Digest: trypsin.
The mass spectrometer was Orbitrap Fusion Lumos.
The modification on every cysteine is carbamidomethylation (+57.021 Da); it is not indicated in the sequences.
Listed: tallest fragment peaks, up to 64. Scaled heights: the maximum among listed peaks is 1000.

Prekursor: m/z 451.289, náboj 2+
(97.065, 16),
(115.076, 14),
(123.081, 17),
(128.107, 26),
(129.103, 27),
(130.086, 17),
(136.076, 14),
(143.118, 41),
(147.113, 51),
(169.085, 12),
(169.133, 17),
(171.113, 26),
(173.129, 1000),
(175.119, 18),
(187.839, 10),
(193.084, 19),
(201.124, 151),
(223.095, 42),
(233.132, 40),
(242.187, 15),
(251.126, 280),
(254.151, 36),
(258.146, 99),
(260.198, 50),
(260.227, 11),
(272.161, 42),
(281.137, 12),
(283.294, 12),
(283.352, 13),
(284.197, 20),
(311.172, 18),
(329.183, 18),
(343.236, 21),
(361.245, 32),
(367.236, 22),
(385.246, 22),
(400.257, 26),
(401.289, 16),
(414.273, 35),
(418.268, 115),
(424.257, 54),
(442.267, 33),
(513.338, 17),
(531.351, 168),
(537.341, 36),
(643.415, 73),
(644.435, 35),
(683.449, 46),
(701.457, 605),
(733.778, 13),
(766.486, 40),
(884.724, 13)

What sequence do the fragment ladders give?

Precursor m/z 451.289, charge 2+, neutral mass 900.563 Da.

Stepping through the y ions from the C-terminus, beginning from water plus a proton (19.018):
y1 147.113: +128.095 = K
y2 260.198: +113.085 = L/I
y3 361.245: +101.047 = T
y4 418.268: +57.023 = G
y5 531.351: +113.083 = L/I
y6 644.435: +113.084 = L/I
y7 701.457: +57.022 = G
Delta (MH+ - last y): 200.11 = possibly L/I + S, or T + V

b ladder from the N-terminus, baseline proton = 1.007:
b2 201.124: +200.117 = possibly L/I + S, or T + V
b3 258.146: +57.022 = G

Putting the steps together: [200.117]GLLGTLK. This is not a full sequence. I and L are not distinguished.

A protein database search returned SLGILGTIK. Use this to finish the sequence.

- SL: calculated 200.116, observed 200.117
Total: 900.564 Da calculated, 900.563 Da from the precursor.

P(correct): 0.99
Ion assignments:
y1+	147.113
y2+	260.198
y3+	361.245
y4+	418.268
y5+	531.351
y6+	644.435
y7+	701.457
b2+	201.124
b3+	258.146
y1-H2O+	129.103
y1-NH3+	130.086
y2-H2O+	242.187
y3-H2O+	343.236
y4-H2O+	400.257
y5-H2O+	513.338
y7-H2O+	683.449
a2+	173.129
int LG-CO	143.118
int LG	171.113
int LGT-H2O	254.151
int LGT	272.161
int LGI	284.197
int ILGT	385.246